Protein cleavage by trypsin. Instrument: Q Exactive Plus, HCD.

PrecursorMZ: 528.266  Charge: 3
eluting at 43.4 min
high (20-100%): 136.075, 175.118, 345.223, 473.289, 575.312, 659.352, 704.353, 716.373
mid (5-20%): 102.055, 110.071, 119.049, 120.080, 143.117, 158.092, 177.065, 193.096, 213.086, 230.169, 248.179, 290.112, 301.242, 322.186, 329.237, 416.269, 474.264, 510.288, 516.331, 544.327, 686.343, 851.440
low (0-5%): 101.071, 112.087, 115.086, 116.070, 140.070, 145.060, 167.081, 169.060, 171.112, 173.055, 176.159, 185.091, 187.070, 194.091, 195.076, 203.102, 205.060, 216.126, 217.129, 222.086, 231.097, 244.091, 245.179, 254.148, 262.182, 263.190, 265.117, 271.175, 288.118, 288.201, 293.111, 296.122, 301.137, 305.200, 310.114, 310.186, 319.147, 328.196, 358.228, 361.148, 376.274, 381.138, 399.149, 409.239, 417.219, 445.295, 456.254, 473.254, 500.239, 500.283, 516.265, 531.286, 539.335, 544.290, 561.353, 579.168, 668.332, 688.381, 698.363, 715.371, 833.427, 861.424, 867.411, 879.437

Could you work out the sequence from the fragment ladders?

The precursor ion at m/z 528.266 carries charge 3+, so its neutral mass is 1581.776 Da.

y-ion series, C-terminus onward, starting at 19.018 (water plus a proton):
y1 175.118: +156.100 = R
y2 288.201: +113.083 = L/I
y3 345.223: +57.022 = G
y4 474.264: +129.041 = E
y5 575.312: +101.048 = T
y6 704.353: +129.041 = E
y7 867.411: +163.058 = Y
MH+ - last y ion: 715.37 = residues left unassigned

b ladder as read from the N-terminus, with a proton (1.007) as the base:
b1 329.237: +328.230 = V with the terminal +229.16
b2 416.269: +87.032 = S
b3 473.289: +57.020 = G
b4 544.327: +71.038 = A
b5 659.352: +115.025 = D
b6 716.373: +57.021 = G
b7 879.437: +163.064 = Y

Spectrum assigned to [TMT6plex]-VSGADGYETEGIR (calc. 1581.784 Da). Telling L from I takes more than these masses.

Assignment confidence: high, 99%
Ions assigned: 102.055 [imm E], 112.087 [imm R-NH3], 136.075 [imm Y], 143.117 [internal GI-CO], 145.060 [internal SG], 158.092 [y1-NH3+], 171.112 [internal GI], 173.055 [internal DG], 175.118 [y1+], 187.070 [internal AD], 203.102 [internal ET-CO], 213.086 [internal ET-H2O], 230.169 [intact tag], 231.097 [internal ET], 244.091 [internal GAD], 265.117 [internal YE-CO], 271.175 [y2-NH3+], 288.118 [internal TEG], 288.201 [y2+], 293.111 [internal YE], 301.242 [a1+], 328.196 [y3-NH3+], 329.237 [b1+], 345.223 [y3+], 416.269 [b2+], 445.295 [a3+], 456.254 [y4-H2O+], 473.289 [b3+], 474.264 [y4+], 516.331 [a4+], 544.327 [b4+], 575.312 [y5+], 659.352 [b5+], 686.343 [y6-H2O+], 688.381 [a6+], 698.363 [b6-H2O+], 704.353 [y6+], 716.373 [b6+], 851.440 [a7+], 861.424 [b7-H2O+], 867.411 [y7+], 879.437 [b7+]